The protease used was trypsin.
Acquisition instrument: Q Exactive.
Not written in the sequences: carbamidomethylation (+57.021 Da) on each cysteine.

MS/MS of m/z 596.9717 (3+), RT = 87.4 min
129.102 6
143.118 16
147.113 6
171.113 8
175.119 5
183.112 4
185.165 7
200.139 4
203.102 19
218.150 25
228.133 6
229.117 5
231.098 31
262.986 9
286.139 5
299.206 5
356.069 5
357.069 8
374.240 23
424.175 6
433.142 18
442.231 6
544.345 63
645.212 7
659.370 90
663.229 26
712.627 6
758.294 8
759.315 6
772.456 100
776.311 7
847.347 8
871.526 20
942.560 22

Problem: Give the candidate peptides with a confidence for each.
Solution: TEMADDLAAVLDGLGVAK, 0.99

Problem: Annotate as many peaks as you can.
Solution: 129.10 is y1-H2O | 143.12 is internal AV-CO | 147.11 is y1 | 171.11 is internal AV | 200.14 is y2-H2O | 203.10 is a2 | 218.15 is y2 | 228.13 is internal GLG | 229.12 is internal DL | 231.10 is b2 | 286.14 is internal LDG | 299.21 is y3-H2O | 374.24 is y4 | 433.14 is internal MADD | 544.35 is y6 | 645.21 is b6-H2O | 659.37 is y7 | 663.23 is b6 | 772.46 is y8 | 776.31 is b7 | 847.35 is b8 | 871.53 is y9 | 942.56 is y10

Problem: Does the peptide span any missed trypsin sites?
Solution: None present.

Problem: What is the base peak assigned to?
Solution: For m/z 772.456, the assignment is y8: the last 8 residues (LDGLGVAK), charge 1+.